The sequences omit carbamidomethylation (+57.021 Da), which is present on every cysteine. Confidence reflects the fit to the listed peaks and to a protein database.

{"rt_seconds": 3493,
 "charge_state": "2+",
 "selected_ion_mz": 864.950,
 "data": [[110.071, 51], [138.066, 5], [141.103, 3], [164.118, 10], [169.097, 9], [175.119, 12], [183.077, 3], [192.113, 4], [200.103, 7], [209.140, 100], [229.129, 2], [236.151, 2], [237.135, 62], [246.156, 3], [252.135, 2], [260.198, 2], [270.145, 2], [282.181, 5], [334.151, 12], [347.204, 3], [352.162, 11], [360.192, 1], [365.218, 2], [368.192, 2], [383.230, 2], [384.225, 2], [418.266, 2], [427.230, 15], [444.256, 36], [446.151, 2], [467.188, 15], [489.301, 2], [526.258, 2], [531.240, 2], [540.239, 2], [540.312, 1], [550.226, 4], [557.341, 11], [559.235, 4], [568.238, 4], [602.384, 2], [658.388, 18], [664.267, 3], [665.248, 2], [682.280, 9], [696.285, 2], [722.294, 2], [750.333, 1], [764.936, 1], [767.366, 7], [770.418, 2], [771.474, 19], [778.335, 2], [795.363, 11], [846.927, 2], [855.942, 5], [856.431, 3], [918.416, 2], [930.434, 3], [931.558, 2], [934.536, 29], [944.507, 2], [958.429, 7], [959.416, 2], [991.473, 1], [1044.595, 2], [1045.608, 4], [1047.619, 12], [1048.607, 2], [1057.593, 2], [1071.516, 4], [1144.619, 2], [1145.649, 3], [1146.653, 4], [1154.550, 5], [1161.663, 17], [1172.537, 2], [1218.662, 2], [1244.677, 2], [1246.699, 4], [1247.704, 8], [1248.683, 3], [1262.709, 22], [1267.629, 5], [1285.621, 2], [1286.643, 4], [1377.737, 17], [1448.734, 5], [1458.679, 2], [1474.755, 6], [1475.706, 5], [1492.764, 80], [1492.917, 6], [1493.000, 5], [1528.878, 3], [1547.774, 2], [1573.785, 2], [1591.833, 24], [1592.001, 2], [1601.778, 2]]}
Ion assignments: y1 at 175.119, y2 at 246.156, y3 at 347.204, y4 at 444.256, y5 at 557.341, y6 at 658.388, y7 at 771.474, y8 at 934.536, y9 at 1047.619, y10 at 1161.663, y11 at 1262.709, y12 at 1377.737, y13 at 1492.764, y14 at 1591.833, b2 at 237.135, b3 at 352.162, b4 at 467.188, b5 at 568.238, b6 at 682.280, b7 at 795.363, b8 at 958.429, b9 at 1071.516, y2-17 at 229.129, y4-17 at 427.230, y5-17 at 540.312, y13-18 at 1474.755, b3-18 at 334.151, b5-18 at 550.226, b6-18 at 664.267, b6-17 at 665.248, b7-17 at 778.335, b10-18 at 1154.550, b11-18 at 1267.629, a2 at 209.140, a5 at 540.239, a7 at 767.366, a8 at 930.434, precursor-18(2+) at 855.942, precursor-17(2+) at 856.431, internal PTA-18 at 252.135, internal PTA at 270.145, internal IPTA at 383.230, internal DDTN at 446.151, imm H at 110.071
Candidate: HVDDTNLYLTIPTAR (confident)
Mods: none; Formula: C76H121N21O25; Monoisotopic mass: 1727.8842 Da; Intensity explained: 80%; Bonds covered: 14 of 14; From protein: Retinol-binding protein 3 (RBP3, P10745); Species: Homo sapiens; Precursor neutral mass: 1727.885 Da

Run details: Taxon: Homo sapiens. Recorded for this sample: clinical group: histologically normal; time: adult; material: retina; extract: basic reversed-phase peptide fractionation; method: basic reversed-phase fractionation, LTQ Orbitrap Elite; fraction: 13. These are HCD spectra.